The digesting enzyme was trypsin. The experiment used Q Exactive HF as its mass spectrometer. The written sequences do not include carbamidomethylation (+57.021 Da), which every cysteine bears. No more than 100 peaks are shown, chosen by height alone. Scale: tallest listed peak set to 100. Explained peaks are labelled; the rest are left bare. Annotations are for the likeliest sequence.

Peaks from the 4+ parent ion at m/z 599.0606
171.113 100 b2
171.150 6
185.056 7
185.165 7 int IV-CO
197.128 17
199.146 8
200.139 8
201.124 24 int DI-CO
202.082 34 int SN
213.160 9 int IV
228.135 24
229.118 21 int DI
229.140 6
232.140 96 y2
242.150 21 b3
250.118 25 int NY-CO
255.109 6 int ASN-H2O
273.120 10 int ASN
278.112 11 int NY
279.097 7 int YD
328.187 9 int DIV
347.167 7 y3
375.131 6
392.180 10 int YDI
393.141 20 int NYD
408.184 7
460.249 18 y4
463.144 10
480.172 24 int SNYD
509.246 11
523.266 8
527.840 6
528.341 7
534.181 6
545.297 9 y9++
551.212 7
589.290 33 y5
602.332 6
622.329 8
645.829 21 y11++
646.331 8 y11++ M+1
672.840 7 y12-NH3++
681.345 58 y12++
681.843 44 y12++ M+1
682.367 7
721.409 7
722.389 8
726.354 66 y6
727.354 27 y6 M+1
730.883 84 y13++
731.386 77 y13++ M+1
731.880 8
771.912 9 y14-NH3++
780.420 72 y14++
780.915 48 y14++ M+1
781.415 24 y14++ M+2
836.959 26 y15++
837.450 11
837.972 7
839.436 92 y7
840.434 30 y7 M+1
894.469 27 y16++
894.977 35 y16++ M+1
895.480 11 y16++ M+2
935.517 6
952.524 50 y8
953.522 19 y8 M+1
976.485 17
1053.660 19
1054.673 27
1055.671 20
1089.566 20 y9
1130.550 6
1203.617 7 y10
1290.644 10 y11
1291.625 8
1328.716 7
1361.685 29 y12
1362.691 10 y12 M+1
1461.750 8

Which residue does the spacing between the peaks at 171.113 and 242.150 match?
For a gap of 71.037, the match is alanine (A), with residue mass 71.037.

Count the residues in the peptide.
A total of 22 residues.

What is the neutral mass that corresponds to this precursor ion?
The calculation (m/z − 1.00728) × 4 returns 2392.213 Da.

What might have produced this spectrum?
GLASNYDIVVASNHLIHELDGR
Certainty: 99%

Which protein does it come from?
PTS sugar transporter subunit IIB (rmpB, Q93DB0), residues 46 to 67.